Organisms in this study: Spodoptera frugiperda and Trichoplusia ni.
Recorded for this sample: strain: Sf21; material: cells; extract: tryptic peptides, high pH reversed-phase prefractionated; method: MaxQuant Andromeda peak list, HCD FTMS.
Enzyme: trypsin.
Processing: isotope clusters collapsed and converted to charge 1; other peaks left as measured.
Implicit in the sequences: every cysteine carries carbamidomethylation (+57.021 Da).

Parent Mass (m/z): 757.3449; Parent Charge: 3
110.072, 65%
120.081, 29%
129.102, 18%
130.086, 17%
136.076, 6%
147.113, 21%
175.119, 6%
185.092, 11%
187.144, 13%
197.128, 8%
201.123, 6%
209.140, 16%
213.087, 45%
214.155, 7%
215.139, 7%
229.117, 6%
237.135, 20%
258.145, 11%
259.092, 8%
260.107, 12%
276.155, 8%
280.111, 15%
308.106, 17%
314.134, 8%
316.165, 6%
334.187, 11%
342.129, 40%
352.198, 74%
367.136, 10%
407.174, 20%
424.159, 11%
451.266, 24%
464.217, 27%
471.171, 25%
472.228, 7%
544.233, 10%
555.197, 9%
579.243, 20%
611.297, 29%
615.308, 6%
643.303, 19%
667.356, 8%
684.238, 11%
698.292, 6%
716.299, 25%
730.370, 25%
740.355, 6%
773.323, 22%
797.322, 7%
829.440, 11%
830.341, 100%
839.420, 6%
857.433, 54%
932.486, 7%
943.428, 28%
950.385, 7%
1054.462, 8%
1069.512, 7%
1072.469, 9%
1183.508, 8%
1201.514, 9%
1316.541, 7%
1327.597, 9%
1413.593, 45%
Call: TLHVCFVPDEEIGGHDGMEK, 99%
PTMs: only the fixed ones | Elemental formula: C97H148N26O33S2 | Monoisotopic mass: 2269.0144 Da | Intensity explained: 86% | Backbone bonds with an ion: 16 of 19 | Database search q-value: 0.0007 | Observed mass: 2269.013 Da
Identified fragments:
immonium H: 110.072
immonium F: 120.081
y1-H2O: 129.102
y1-NH3: 130.086
y1: 147.113
int(PD-CO): 185.092
a2: 187.144
b2-H2O: 197.128
int(HV-CO): 209.140
int(PD): 213.087
b2: 215.139
int(HV): 237.135
y2-H2O: 258.145
int(EE): 259.092
int(VC): 260.107
y2: 276.155
int(CF-CO): 280.111
int(CF): 308.106
b3-H2O: 334.187
int(PDE): 342.129
b3: 352.198
int(GGHD): 367.136
int(VCF): 407.174
b4: 451.266
y4: 464.217
int(PDEE): 471.171
int(HVCF): 544.233
y5: 579.243
b5: 611.297
y6-H2O: 698.292
y6: 716.299
b6-H2O: 740.355
y7: 773.323
a7: 829.440
y8: 830.341
b7-H2O: 839.420
b7: 857.433
y9: 943.428
y10-H2O: 1054.462
b9: 1069.512
y10: 1072.469
y11-H2O: 1183.508
y11: 1201.514
y12: 1316.541
b11: 1327.597
y13: 1413.593